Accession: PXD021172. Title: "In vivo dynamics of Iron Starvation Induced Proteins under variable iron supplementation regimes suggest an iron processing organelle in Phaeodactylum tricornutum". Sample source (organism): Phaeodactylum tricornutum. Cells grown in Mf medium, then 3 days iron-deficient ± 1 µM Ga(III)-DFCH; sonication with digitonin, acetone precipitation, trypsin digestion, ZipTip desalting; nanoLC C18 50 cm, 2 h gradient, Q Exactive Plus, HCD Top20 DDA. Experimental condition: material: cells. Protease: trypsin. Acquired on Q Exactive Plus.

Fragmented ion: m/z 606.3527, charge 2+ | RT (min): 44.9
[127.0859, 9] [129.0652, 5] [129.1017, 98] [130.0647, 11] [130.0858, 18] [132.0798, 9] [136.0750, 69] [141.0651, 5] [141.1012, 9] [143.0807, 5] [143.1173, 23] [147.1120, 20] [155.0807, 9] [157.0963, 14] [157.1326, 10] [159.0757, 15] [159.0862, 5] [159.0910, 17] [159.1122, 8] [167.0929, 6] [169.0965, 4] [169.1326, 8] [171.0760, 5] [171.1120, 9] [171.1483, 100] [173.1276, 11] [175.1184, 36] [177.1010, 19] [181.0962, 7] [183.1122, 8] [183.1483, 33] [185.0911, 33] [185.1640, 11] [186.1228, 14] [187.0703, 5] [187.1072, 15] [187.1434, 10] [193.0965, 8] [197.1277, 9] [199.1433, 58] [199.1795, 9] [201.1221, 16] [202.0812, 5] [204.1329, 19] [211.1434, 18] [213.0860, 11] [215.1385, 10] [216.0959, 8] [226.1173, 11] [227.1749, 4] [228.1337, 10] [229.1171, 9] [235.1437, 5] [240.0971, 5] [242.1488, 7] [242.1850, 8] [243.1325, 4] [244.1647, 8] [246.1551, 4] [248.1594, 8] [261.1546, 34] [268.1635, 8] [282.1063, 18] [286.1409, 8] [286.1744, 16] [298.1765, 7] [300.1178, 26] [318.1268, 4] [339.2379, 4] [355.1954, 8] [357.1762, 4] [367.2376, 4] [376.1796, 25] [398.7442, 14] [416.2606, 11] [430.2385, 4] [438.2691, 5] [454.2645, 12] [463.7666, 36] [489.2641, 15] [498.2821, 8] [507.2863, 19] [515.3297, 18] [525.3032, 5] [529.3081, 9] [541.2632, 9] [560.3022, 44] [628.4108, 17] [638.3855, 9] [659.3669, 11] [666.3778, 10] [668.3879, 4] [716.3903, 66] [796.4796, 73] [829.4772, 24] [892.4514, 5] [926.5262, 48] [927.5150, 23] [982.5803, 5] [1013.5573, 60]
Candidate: VVSPLGVAID(cam)GK
Assignment confidence: favoured, 75%
Runners-up: none
Precursor neutral mass: 1210.691 Da
Fragment assignments: 147.1120 = y1, 204.1329 = y2, 376.1796 = y3, 489.2641 = y4, 560.3022 = y5, 659.3669 = y6, 716.3903 = y7, 829.4772 = y8, 926.5262 = y9, 463.7666 = y9^2, 1013.5573 = y10, 507.2863 = y10^2, 199.1433 = b2, 286.1744 = b3, 129.1017 = y1-H2O, 130.0858 = y1-NH3, 186.1228 = y2-H2O, 187.1072 = y2-NH3, 498.2821 = y10-H2O^2, 268.1635 = b3-H2O, 171.1483 = a2, 228.1337 = int GVA, 298.1765 = int SPL, 355.1954 = int SPLG, 357.1762 = int AID(cam), 438.2691 = int PLGVA